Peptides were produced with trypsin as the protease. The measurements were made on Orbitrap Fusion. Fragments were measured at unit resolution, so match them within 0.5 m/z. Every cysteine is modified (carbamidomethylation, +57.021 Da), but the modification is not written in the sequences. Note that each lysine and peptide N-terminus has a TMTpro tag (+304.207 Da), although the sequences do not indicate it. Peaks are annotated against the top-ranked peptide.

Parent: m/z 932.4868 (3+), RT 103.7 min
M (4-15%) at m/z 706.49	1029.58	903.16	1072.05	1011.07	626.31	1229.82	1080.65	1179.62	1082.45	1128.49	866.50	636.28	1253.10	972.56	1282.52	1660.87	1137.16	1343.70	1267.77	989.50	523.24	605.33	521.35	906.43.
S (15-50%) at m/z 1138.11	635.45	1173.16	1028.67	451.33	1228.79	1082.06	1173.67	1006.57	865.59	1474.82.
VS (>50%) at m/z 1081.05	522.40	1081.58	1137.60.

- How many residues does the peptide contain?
  Its length is 21 residues.

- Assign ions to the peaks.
  451.33 y1 +K, 522.40 y2 +A, 635.45 y3 +I, 706.49 y4 +A, 1006.57 y7 +GDQ, 865.59 b6, 1028.67 b7 +Y, 1228.79 b9 +SL, 1343.70 b10 +D, 1474.82 b11 +M, 1660.87 b13 +GE, 1081.05 b18++, 1137.60 b19++ +I, 1173.16 b20++ +A, 989.50 y7-NH3, 972.56 b16-H2O++, 1072.05 b18-H2O++, 1128.49 b19-H2O++, 523.24 y2 isotope, 636.28 y3 isotope, 866.50 b6 isotope, 1029.58 b7 isotope, 1229.82 b9 isotope

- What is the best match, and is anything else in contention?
  1) ATFAGLYSLDMGEEGDQAIAK | secure, 99%

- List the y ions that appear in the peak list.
  y1, y2, y3, y4 and y7.

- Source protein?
  Glutathione synthetase (GSS, F7EMC7), residues 333 to 353; it is shared, with other genes numbering 1.

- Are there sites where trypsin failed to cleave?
  The peptide contains none.